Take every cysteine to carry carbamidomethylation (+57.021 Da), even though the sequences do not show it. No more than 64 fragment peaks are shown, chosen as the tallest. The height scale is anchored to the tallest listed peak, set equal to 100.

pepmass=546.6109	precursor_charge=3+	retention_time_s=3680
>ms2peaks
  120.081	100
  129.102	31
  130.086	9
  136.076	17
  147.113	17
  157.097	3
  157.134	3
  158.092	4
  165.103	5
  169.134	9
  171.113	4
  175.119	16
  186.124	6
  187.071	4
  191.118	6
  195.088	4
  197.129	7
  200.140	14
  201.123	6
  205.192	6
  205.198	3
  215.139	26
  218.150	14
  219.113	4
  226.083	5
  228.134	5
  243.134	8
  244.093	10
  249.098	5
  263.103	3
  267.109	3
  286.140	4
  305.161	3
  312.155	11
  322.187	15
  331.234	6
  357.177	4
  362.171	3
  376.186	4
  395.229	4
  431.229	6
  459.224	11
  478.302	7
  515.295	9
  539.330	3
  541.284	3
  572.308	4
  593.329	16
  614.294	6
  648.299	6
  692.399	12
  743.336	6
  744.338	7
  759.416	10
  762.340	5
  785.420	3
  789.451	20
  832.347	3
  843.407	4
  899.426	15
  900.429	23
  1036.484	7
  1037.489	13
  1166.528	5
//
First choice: FGKGEENSPVDFIAK
Estimated confidence: 0.99
Precursor error: +0.7 ppm | Explained intensity: 51% | Cleavages seen: 9 of 14 | Residues whose order the peaks leave open: F1-E6
Annotated peaks:
  147.113 y1
  218.150 y2
  331.234 y3
  478.302 y4
  593.329 y5
  692.399 y6
  789.451 y7
  395.229 y7^2+
  648.299 b6
  762.340 b7
  129.102 y1-18
  130.086 y1-17
  200.140 y2-18
  201.123 y2-17
  158.092 b3-18^2+
  744.338 b7-18
  832.347 b8-17
  312.155 internal-PVD
  362.171 internal-VDF
  376.186 internal-DFI
  459.224 internal-PVDF
  572.308 internal-PVDFI
  120.081 imm(F)

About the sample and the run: Digestion protease: trypsin. Note that the instrument was Q Exactive.